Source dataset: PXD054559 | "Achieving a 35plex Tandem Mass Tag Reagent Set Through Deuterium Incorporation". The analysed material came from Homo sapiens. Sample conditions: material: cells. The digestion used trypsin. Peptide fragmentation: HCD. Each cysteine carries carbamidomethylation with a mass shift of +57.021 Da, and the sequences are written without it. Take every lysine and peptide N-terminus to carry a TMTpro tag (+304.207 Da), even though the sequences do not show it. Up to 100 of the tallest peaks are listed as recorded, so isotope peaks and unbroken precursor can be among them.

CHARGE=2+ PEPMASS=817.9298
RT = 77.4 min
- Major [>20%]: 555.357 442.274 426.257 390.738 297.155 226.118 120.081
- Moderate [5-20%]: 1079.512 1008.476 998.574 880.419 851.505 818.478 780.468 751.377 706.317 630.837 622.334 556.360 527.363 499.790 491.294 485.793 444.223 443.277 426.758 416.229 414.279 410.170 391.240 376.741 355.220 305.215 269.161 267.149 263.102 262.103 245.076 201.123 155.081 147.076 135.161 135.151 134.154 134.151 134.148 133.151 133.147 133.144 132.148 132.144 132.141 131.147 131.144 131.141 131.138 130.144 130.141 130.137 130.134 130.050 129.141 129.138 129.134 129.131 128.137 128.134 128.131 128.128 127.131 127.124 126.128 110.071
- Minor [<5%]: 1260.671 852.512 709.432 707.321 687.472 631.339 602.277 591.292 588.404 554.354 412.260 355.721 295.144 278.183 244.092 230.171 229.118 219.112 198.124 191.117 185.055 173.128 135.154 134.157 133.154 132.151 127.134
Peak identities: 147.076 -> y1, 262.103 -> y2, 442.274 -> b1, 555.357 -> b2, 709.432 -> b4, 780.468 -> b5, 851.505 -> b6, 426.257 -> b6(2+), 998.574 -> b7, 499.790 -> b7(2+), 1260.671 -> b9, 630.837 -> b9(2+), 244.092 -> y2-H2O, 245.076 -> y2-NH3, 414.279 -> a1, 527.363 -> a2, 155.081 -> int PG, 191.117 -> int AF-CO, 201.123 -> int DI-CO, 219.112 -> int AF, 226.118 -> int PGA, 229.118 -> int DI, 263.102 -> int FD, 267.149 -> int FF-CO, 295.144 -> int FF, 297.155 -> int PGAA, 410.170 -> int FFD, 444.223 -> int PGAAF, 591.292 -> int PGAAFF, 110.071 -> imm H, 120.081 -> imm F, 305.215 -> whole tag, 126.128 -> tag reporter, 127.124 -> tag reporter, 127.131 -> tag reporter, 127.134 -> tag reporter, 128.128 -> tag reporter, 128.131 -> tag reporter, 128.134 -> tag reporter, 128.137 -> tag reporter, 129.131 -> tag reporter, 129.134 -> tag reporter, 129.138 -> tag reporter, 129.141 -> tag reporter, 130.134 -> tag reporter, 130.137 -> tag reporter, 130.141 -> tag reporter, 130.144 -> tag reporter, 131.138 -> tag reporter, 131.141 -> tag reporter, 131.144 -> tag reporter, 131.147 -> tag reporter, 132.141 -> tag reporter, 132.144 -> tag reporter, 132.148 -> tag reporter, 132.151 -> tag reporter, 133.144 -> tag reporter, 133.147 -> tag reporter, 133.151 -> tag reporter, 133.154 -> tag reporter, 134.148 -> tag reporter, 134.151 -> tag reporter, 134.154 -> tag reporter, 134.157 -> tag reporter, 135.151 -> tag reporter, 135.154 -> tag reporter, 135.161 -> tag reporter, 426.758 -> b6(2+) M+1, 443.277 -> b1 M+1, 556.360 -> b2 M+1, 631.339 -> b9(2+) M+1, 852.512 -> b6 M+1
Possible identities:
1) HIPGAAFFDIDQ (confidence 99%)
Mods: only the fixed ones
Chemical formula: C70[13C]7H112N16[15N]2O21
Calculated monoisotopic mass: 1633.8425 Da
Protein: 3-mercaptopyruvate sulfurtransferase (MPST, P25325)
Residues: 53-64
Measured neutral mass: 1633.845 Da
Specificity: one end was not made by the enzyme